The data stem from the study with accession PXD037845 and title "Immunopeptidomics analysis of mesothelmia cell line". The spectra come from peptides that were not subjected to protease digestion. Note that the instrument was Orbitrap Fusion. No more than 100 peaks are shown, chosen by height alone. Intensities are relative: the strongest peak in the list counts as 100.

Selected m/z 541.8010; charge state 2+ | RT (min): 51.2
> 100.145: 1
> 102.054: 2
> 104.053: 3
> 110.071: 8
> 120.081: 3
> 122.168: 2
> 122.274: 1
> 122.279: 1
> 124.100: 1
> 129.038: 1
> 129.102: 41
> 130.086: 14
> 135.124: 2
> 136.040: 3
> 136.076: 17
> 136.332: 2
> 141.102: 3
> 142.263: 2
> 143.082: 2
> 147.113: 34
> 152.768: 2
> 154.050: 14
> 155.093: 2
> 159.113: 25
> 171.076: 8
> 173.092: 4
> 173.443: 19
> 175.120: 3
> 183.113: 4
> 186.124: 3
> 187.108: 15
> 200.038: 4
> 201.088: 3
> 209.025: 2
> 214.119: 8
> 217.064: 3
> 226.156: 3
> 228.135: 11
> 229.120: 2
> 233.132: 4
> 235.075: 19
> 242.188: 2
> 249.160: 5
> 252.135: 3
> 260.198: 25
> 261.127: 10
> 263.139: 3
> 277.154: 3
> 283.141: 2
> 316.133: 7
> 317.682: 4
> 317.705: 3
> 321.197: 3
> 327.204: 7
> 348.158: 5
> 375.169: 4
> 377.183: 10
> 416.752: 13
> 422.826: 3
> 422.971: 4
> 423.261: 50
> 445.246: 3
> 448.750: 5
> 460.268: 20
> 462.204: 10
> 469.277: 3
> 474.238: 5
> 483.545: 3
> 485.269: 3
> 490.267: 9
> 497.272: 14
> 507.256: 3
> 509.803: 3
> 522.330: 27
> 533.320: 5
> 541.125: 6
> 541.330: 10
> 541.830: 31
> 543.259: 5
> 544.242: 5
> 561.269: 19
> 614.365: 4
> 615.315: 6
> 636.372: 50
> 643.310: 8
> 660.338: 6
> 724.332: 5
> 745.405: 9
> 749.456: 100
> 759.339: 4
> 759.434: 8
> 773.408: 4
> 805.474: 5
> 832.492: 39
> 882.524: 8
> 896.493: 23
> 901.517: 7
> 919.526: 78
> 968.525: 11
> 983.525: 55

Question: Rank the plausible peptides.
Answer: VSM[+15.9949]LNVYLK
Chance of being right: 99%

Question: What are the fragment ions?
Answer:
104.053: immonium M
129.102: y1-H2O
130.086: y1-NH3
136.076: immonium Y
147.113: y1
159.113: a2
186.124: internal NV-CO
187.108: b2
214.119: internal NV
217.064: internal SM[+15.9949]-H2O
228.135: internal LN
233.132: internal M[+15.9949]L-CO
235.075: internal SM[+15.9949]
242.188: y2-H2O
249.160: internal YL-CO
260.198: y2
261.127: internal M[+15.9949]L
263.139: internal VY
277.154: internal YL
316.133: b3-H2O
327.204: internal LNV
348.158: internal SM[+15.9949]L
375.169: internal M[+15.9949]LN
377.183: internal NVY
416.752: y7-CH4SO++
423.261: y3
448.750: y7++
462.204: internal SM[+15.9949]LN
474.238: internal M[+15.9949]LNV
490.267: internal LNVY
497.272: b5-CH4SO
509.803: p-CH4SO++
522.330: y4
544.242: b5-NH3
561.269: b5
636.372: y5
643.310: b6-NH3
660.338: b6
749.456: y6
832.492: y7-CH4SO
896.493: y7
919.526: y8-CH4SO
983.525: y8

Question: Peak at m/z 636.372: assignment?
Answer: The peak at m/z 636.372 comes from y5, that is, the last 5 residues (NVYLK), charge 1+.